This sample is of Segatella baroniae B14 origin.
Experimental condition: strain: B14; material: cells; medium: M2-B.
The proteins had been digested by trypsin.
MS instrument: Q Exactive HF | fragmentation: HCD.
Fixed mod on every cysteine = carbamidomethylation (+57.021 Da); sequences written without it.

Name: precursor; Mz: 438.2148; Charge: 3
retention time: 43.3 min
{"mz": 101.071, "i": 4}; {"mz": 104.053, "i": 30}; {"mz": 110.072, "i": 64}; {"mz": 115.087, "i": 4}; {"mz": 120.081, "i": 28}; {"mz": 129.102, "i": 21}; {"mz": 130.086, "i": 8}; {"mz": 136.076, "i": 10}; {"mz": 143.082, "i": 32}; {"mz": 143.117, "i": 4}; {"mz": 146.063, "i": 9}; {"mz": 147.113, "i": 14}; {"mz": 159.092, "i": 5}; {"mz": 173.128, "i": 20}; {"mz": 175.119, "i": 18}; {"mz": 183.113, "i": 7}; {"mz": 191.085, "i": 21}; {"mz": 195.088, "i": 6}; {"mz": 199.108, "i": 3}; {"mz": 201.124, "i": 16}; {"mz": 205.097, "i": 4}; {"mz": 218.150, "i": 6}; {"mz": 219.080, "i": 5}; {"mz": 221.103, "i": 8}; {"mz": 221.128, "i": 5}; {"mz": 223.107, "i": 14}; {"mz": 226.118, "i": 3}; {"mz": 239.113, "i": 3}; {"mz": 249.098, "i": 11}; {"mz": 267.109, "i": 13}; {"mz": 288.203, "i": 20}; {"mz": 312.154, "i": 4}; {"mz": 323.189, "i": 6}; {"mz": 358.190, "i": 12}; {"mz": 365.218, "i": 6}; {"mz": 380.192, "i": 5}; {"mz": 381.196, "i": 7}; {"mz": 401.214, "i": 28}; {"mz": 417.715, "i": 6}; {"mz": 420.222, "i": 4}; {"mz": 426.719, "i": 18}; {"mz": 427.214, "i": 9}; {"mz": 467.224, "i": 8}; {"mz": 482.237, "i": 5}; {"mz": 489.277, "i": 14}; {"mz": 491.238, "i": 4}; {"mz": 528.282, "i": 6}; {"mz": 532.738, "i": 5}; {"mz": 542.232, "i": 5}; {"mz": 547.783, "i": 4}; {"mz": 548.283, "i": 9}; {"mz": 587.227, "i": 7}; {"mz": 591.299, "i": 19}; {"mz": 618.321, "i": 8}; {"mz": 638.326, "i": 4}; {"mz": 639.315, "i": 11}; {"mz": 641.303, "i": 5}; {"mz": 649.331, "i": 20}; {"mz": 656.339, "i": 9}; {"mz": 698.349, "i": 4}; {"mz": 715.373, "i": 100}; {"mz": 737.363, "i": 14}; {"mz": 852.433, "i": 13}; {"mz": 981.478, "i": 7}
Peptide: MSIEHPESNLR (very strong, 99%)
Molecular formula: C54H89N17O19S; Bond coverage: 9 of 10; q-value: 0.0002; Measured neutral mass: 1311.623 Da
Identified fragments: 175.119 y1 +R; 288.203 y2 +L; 489.277 y4 +SN; 618.321 y5 +E; 715.373 y6 +P; 358.190 y6^2+; 852.433 y7 +H; 426.719 y7^2+; 981.478 y8 +E; 491.238 y8^2+; 547.783 y9^2+ +I; 591.299 y10^2+ +S; 219.080 b2 +MS; 698.349 y6-17; 417.715 y7-18^2+; 482.237 y8-18^2+; 191.085 a2; 173.128 internal SI-28; 183.113 internal SI-18; 201.124 internal SI; 239.113 internal EH-28; 249.098 internal EH-18; 267.109 internal EH; 380.192 internal IEH; 467.224 internal SIEH; 104.053 imm M; 110.072 imm H